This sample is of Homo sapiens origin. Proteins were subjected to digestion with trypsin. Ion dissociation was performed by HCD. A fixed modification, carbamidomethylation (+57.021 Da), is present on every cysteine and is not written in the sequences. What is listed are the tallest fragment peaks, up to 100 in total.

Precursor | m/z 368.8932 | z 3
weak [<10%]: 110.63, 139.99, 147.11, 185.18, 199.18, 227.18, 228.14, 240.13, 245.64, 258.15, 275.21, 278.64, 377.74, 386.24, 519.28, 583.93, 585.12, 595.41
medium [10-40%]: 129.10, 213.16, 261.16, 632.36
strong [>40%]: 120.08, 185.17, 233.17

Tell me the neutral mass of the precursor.
Mass (neutral) 1103.658 Da, computed as (m/z − 1.00728) × 3.

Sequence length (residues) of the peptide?
Peptide length = 9 residues.

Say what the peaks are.
mz,ion
147.11,y1 +K
275.21,y2 +K
519.28,y4 +N[+0.9840]E
632.36,y5 +L
261.16,b2 +FI
129.10,y1-H2O
386.24,y3-H2O
233.17,a2
185.17,LV-CO internal
199.18,IL-CO internal
213.16,LV internal
227.18,IL internal
240.13,EK-H2O internal
258.15,EK internal
120.08,imm(F)

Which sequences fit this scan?
FILVLN[+0.9840]EKK (confident)

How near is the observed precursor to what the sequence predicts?
That is an error of -1.2 ppm, since the calculated m/z is 368.8936.

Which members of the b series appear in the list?
b2.